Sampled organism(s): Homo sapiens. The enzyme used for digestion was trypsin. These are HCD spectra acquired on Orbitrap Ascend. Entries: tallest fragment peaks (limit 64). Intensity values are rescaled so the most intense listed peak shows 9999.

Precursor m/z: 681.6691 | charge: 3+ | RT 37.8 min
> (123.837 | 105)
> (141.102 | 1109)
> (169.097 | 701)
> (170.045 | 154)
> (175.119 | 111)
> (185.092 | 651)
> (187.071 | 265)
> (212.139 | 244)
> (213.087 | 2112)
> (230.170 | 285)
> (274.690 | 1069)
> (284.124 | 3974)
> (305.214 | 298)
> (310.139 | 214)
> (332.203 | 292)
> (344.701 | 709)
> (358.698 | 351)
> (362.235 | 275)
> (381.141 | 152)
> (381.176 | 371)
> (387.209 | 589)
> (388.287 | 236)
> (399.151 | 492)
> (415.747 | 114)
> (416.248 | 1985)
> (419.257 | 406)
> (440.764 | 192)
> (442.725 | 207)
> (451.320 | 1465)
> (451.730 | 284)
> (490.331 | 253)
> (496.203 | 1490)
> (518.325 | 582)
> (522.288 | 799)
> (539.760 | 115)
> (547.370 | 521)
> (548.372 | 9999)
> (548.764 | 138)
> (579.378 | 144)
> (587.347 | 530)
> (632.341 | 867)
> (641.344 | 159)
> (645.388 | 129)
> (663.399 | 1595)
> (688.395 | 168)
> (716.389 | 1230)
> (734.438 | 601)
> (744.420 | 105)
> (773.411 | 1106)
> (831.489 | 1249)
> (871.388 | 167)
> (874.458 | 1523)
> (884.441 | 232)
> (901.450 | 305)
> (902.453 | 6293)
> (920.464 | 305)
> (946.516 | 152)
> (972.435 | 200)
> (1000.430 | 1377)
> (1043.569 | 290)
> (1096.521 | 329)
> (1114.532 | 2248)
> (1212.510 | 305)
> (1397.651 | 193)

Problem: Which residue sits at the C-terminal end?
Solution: K (lysine).

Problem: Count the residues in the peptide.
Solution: 14 residues long.

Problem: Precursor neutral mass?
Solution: That works out to 2041.985 Da: (m/z − 1.00728) × 3.

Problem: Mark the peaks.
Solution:
* 451.32 = y(1)
* 548.37 = y(2)
* 274.69 = y(2)^2+
* 663.40 = y(3)
* 332.20 = y(3)^2+
* 734.44 = y(4)
* 831.49 = y(5)
* 416.25 = y(5)^2+
* 946.52 = y(6)
* 1043.57 = y(7)
* 522.29 = y(7)^2+
* 362.24 = b(1)
* 419.26 = b(2)
* 518.33 = b(3)
* 871.39 = b(6)
* 1000.43 = b(7)
* 1212.51 = b(9)
* 645.39 = y(3)-18
* 587.35 = b(4)-98
* 716.39 = b(5)-98
* 773.41 = b(6)-98
* 902.45 = b(7)-98
* 1114.53 = b(9)-98
* 1397.65 = b(12)-98
* 490.33 = a(3)
* 972.44 = a(7)
* 141.10 = int. PA-28
* 169.10 = int. PA
* 185.09 = int. PD-28
* 187.07 = int. EG
* 213.09 = int. PD
* 284.12 = int. GEP
* 310.14 = int. PDP
* 381.18 = int. PDPA
* 399.15 = int. GEPD
* 496.20 = int. PDPAD
* 305.21 = intact tag

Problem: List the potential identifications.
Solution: (tmtpro)-GGVS(ph)EGEPDPADPK(tmtpro)
Conf.: 99%

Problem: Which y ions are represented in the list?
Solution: y1, y2, y3, y4, y5, y6 and y7.

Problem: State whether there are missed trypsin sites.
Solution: None present.